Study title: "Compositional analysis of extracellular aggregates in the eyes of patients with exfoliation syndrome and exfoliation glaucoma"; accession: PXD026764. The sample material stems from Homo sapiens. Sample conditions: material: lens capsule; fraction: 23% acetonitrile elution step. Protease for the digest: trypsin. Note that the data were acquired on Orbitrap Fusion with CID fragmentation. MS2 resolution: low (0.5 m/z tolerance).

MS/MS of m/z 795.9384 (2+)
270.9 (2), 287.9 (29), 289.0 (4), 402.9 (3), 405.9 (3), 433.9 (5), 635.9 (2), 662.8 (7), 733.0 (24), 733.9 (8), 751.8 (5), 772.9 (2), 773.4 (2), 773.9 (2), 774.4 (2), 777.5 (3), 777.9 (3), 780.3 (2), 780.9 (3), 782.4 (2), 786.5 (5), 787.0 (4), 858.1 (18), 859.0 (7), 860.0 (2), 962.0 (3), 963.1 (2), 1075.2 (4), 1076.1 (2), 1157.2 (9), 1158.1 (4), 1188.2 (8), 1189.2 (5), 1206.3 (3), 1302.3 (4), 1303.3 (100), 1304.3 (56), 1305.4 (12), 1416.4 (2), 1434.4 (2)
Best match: [TMT6plex]-GFPSDTQLLDLR (confidence 0.95)
Modifications: a TMT 6/10/11-plex tag on the N-terminus
Calculated mass: 1589.8616 Da
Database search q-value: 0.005
Protein: Chondroadherin-like protein (CHADL, Q6NUI6)
Neutral mass: 1589.862 Da
Stretches of unproven order: P3-D5, T6-Q7
Ions assigned: 1303.3 b10; 1304.3 y11; 287.9 y2; 733.0 b5; 858.1 y7; 1305.4 y11 iso1; 1157.2 y10; 1188.2 b9; 733.9 b5 iso1; 859.0 y7 iso1; 433.9 b2; 1189.2 b9 iso1; 1158.1 y10 iso1; 1075.2 b8; 962.0 b7; 402.9 y3; 405.9 a2; 1416.4 b11; 1076.1 b8 iso1; 270.9 y2-NH3; 963.1 b7 iso1